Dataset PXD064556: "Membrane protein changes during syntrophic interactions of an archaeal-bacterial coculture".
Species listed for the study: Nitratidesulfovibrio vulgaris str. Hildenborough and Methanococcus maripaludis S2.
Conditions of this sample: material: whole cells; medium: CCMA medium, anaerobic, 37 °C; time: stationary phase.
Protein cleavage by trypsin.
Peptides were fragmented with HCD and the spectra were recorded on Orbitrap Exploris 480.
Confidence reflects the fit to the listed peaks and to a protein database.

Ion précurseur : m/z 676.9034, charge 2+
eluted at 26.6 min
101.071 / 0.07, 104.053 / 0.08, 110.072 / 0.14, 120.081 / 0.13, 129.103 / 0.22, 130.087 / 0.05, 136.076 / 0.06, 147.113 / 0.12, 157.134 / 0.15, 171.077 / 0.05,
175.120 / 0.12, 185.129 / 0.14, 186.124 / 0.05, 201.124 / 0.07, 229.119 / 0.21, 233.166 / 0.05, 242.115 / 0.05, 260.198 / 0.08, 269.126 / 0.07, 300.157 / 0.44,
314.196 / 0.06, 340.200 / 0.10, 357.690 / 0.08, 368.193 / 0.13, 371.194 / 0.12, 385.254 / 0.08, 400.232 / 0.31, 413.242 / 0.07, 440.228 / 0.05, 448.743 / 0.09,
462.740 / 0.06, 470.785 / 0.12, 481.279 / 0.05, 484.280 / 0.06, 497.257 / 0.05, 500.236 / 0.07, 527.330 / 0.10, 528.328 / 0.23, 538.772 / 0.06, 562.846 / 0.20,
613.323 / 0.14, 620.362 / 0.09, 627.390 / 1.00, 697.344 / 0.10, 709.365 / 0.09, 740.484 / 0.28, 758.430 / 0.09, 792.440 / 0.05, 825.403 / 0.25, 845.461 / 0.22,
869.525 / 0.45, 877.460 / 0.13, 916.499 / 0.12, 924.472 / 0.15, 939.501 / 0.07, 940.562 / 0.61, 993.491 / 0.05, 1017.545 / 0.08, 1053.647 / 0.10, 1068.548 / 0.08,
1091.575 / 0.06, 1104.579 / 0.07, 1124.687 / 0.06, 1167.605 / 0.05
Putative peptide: LDALAEIVKPQR
Confidence in the match: very strong
Theoretical neutral mass: 1351.7823 Da | Residues whose order the peaks leave open: I7-V8, P10-Q11
Fragment matches: 175.120: y1; 400.232: y3; 528.328: y4; 740.484: y6; 869.525: y7; 940.562: y8; 470.785: y8++; 1053.647: y9; 527.330: y9++; 1124.687: y10; 562.846: y10++; 620.362: y11++; 229.119: b2; 300.157: b3; 413.242: b4; 484.280: b5; 613.323: b6; 201.124: a2; 157.134: int. AL-CO; 185.129: int. AL; 371.194: int. DALA; 101.071: Q immonium